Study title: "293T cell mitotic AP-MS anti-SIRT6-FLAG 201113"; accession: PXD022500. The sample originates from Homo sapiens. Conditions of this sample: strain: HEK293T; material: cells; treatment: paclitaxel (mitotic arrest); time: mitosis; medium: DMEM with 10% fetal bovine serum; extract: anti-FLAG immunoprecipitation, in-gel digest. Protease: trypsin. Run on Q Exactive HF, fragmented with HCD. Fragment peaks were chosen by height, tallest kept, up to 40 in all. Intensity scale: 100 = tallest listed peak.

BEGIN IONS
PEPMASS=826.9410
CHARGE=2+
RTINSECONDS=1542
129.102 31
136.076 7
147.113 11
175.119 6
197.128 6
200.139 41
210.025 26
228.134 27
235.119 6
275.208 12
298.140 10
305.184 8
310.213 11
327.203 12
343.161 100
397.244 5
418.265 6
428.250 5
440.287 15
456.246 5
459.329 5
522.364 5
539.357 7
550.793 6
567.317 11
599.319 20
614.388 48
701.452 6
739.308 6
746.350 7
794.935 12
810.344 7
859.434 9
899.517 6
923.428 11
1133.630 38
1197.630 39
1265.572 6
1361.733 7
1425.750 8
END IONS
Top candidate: [Carbamidomethyl]-AVDIPHM[Oxidation]DIEALKK
Probability correct: 0.65
Observed mass: 1651.867 Da
Peak annotations:
147.113: y1
275.208: y2
459.329: y4
701.452: y6
550.793: y9++
1197.630: y10
599.319: y10++
1425.750: y12
228.134: b2
343.161: b3
456.246: b4
1265.572: b11
129.102: y1-H2O
899.517: y8-CH4SO
1133.630: y10-CH4SO
567.317: y10-CH4SO++
200.139: a2
428.250: a4
794.935: precursor-CH4SO++
235.119: internal PH
739.308: internal PHM[Oxidation]DIE